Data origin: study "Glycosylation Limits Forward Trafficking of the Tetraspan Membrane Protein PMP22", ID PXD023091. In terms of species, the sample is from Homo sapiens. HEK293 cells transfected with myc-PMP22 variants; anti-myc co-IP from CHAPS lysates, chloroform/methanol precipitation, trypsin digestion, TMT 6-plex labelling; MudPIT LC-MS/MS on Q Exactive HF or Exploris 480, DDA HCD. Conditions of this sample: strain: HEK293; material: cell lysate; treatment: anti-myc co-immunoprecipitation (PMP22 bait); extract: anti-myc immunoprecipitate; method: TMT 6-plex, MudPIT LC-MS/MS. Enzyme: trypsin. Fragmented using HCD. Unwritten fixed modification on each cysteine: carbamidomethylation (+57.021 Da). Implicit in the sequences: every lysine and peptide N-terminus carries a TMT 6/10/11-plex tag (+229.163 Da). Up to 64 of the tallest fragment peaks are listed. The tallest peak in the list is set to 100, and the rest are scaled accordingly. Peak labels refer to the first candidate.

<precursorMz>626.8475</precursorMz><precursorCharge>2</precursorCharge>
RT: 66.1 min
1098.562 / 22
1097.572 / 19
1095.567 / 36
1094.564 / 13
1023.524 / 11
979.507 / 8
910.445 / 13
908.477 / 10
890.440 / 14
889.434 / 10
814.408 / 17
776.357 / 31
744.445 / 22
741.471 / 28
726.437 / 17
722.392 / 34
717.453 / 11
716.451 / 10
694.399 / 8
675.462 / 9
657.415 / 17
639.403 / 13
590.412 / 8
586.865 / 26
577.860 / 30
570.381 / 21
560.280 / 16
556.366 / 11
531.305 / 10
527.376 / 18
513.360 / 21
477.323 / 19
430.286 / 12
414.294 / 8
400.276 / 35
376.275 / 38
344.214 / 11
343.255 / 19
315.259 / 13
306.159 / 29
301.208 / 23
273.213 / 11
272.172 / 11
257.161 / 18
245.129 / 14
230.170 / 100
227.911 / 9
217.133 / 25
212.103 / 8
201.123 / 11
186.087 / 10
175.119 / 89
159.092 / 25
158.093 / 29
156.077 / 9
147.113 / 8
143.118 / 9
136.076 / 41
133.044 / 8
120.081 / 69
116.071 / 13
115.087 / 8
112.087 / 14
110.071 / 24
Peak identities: 175.119 (y1 +R) | 531.305 (y4 +WAV) | 910.445 (y7 +SYE) | 343.255 (b1 +I) | 430.286 (b2 +S) | 722.392 (b4 +YE) | 908.477 (b5 +W) | 979.507 (b6 +A) | 158.093 (y1-17) | 257.161 (y2-17) | 315.259 (a1) | 694.399 (a4) | 112.087 (Imm-R-17) | 136.076 (Imm-Y) | 159.092 (Imm-W) | 230.170 (cleaved tag)
Possible peptides:
#1 ISYEWAVR	99%
Formula: C56[13C]4H90N13[15N]O15
Calculated mass: 1251.6815 Da
Mass error: -0.8 ppm
Intensity explained: 34%
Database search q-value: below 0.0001
From protein: Pogo transposable element with ZNF domain (POGZ, Q7Z3K3)
Protein positions: 1067-1074
Taxon: Homo sapiens
Residues the ladder does not order: Y3-E4